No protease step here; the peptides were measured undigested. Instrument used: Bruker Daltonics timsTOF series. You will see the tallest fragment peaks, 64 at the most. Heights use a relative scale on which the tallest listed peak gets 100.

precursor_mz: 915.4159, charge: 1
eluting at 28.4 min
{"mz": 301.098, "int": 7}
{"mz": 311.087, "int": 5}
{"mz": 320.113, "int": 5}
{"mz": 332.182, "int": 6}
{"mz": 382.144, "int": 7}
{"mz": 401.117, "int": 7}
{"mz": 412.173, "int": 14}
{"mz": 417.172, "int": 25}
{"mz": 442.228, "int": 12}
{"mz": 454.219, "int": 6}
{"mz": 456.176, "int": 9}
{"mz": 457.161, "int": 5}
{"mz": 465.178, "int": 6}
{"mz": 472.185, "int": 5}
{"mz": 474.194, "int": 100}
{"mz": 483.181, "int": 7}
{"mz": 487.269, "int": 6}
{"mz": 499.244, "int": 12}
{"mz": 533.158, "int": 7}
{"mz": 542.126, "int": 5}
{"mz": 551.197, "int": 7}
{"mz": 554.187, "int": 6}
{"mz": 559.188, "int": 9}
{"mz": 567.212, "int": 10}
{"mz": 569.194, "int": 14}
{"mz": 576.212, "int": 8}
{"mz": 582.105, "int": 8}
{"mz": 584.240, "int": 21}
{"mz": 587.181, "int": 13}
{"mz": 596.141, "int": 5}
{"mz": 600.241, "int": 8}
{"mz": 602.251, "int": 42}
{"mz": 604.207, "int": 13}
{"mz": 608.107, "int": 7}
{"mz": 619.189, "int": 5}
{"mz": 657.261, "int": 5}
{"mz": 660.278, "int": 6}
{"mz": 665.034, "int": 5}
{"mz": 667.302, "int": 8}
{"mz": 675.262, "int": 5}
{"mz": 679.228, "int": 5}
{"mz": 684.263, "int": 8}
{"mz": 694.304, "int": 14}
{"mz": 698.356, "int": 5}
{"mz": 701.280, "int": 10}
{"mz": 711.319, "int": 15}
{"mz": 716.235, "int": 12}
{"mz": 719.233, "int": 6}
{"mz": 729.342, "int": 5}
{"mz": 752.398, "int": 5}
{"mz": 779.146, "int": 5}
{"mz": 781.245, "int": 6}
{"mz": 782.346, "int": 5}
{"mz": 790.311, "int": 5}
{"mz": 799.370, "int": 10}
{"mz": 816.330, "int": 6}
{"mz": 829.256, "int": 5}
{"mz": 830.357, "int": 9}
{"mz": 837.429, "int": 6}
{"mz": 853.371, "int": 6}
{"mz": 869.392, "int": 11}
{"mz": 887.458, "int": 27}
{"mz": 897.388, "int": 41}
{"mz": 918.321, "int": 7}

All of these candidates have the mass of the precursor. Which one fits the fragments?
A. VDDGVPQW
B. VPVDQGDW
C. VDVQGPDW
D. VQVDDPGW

C: VDVQGPDW. Number of matched b and y ions: 2 for A, 3 for B, 8 for C and 4 for D.

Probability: 0.99
Labelled peaks: 320.113 y2 | 417.172 y3 | 442.228 b4 | 456.176 y4-H2O | 474.194 y4 | 499.244 b5 | 584.240 y5-H2O | 602.251 y5 | 694.304 b7-NH3 | 711.319 b7 | 816.330 y7 | 897.388 prec-H2O